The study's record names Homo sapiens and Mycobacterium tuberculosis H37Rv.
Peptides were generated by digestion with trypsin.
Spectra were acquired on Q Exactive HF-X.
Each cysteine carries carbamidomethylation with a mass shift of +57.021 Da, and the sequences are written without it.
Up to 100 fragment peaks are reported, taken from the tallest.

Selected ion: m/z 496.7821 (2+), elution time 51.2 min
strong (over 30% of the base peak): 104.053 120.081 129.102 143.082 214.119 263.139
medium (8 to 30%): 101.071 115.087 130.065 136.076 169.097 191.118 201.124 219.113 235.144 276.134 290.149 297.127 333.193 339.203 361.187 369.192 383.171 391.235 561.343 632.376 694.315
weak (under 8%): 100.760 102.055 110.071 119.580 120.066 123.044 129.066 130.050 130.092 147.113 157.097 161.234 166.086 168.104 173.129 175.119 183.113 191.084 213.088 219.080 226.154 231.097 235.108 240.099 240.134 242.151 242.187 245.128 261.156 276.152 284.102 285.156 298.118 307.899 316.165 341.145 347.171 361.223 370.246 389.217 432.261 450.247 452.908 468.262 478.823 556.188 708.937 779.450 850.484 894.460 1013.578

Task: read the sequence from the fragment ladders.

Precursor: m/z 496.7821; charge: 2+; neutral mass: 991.550 Da.

The y ladder begins at 19.018 (water plus a proton) and is read from the C-terminus:
y1 166.086: +147.068 = F
y2 263.139: +97.053 = P
y3 391.235: +128.096 = K
y5 561.343: +170.108 = a gap that fits A + V, or G + L/I (order open)
y6 632.376: +71.033 = A
y7 779.450: +147.074 = F
y8 850.484: +71.034 = A
The gap from the last y ion to the whole peptide (MH+) is 142.07, which corresponds to a mass that would fit A + A

Start at 1.007 (a proton) and follow the b series from the N-terminus:
b2 143.082: +142.075 = a mass that would fit A + A
b3 214.119: +71.037 = A
b4 361.187: +147.068 = F

That gives <142.075>AFA<170.108>KPF; these steps do not settle the rest.

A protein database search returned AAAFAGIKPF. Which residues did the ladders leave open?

AA weighs 142.074, for the gap of 142.075.
GI weighs 170.106, for the gap of 170.108.
Calculated mass 991.549 Da; observed 991.550 Da.

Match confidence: 0.99
Peak assignments: 166.086 -> y(1) +F; 263.139 -> y(2) +P; 391.235 -> y(3) +K; 561.343 -> y(5) +GI; 632.376 -> y(6) +A; 779.450 -> y(7) +F; 850.484 -> y(8) +A; 143.082 -> b(2) +AA; 214.119 -> b(3) +A; 361.187 -> b(4) +F; 245.128 -> y(2)-H2O; 115.087 -> a(2); 333.193 -> a(4); 242.151 -> internal-AGI; 276.134 -> internal-FAG; 290.149 -> internal-AAF; 347.171 -> internal-AFAG; 370.246 -> internal-AGIK; 389.217 -> internal-FAGI; 120.081 -> imm. F